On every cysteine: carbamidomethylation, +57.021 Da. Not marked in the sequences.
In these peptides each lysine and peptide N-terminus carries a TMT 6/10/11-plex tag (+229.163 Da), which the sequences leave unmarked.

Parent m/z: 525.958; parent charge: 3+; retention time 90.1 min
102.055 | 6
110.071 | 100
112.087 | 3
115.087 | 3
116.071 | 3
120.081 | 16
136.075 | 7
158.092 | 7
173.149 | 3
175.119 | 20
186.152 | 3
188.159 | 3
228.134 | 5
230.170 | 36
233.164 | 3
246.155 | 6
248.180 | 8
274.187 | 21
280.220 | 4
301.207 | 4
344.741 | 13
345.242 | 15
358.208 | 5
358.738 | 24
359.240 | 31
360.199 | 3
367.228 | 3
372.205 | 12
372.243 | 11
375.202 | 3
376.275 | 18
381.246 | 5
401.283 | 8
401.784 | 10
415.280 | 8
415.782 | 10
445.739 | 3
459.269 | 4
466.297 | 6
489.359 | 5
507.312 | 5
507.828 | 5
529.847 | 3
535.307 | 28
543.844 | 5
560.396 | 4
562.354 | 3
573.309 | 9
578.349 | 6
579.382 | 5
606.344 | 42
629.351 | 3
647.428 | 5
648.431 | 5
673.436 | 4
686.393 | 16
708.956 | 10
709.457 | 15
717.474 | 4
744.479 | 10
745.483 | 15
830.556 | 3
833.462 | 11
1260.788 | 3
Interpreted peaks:
110.071,imm. H
606.344,b4
230.170,cleaved tag
535.307,b3
175.119,y1
686.393,y6
120.081,imm. F
372.205,b5++
833.462,y7
372.243,b2
573.309,y5
158.092,y1-NH3
136.075,imm. Y
578.349,a4
228.134,internal LN
507.312,a3
301.207,b1
459.269,y4
112.087,imm. R-NH3
375.202,internal FLN
445.739,b6++
360.199,y3
Plausible peptides:
#1 AAYAHFLNVQGR - 99%
PTMs: only the fixed ones | Formula: C69[13C]4H111N20[15N]O18 | Bond coverage: 10 of 11 | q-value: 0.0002 | Observed mass: 1574.852 Da

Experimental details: The sample was taken from Mus musculus. Sample details: material: primary lung fibroblasts; tmt channels: control, hypoosmotic, hyperosmotic, low temperature, high temperature (duplicates) mixed in one run. Proteins were digested with trypsin. Spectra were recorded on Q Exactive using HCD fragmentation.